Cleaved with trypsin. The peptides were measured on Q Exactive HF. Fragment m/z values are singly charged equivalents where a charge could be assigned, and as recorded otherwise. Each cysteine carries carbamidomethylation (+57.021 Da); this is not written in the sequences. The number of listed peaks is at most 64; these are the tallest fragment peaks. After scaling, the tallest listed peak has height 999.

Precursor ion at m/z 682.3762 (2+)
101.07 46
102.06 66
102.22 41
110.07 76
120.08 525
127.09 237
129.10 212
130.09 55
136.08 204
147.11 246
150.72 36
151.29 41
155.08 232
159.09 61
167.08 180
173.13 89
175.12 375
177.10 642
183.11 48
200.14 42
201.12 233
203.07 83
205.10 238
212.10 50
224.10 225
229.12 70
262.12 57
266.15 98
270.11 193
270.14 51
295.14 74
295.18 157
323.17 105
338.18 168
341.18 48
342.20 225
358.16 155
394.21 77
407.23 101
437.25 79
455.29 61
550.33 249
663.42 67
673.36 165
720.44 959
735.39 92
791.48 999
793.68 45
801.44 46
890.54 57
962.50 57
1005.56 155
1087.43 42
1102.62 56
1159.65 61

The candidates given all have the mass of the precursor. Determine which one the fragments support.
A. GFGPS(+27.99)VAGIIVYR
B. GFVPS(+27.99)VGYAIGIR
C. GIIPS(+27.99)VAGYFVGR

A, sequence GFGPS(+27.99)VAGIIVYR.

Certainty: 0.90
Assignments: imm. F (120.08), internal GP-CO (127.09), imm. Y (136.08), internal GP (155.08), y1 (175.12), a2 (177.10), b2 (205.10), b3 (262.12), internal GPS(+27.99) (270.11), y2 (338.18), y3 (437.25), y4 (550.33), y5 (663.42), precursor-H2O++ (673.36), y6 (720.44), y7 (791.48), y8 (890.54), y9 (1005.56), y10 (1102.62), y11 (1159.65)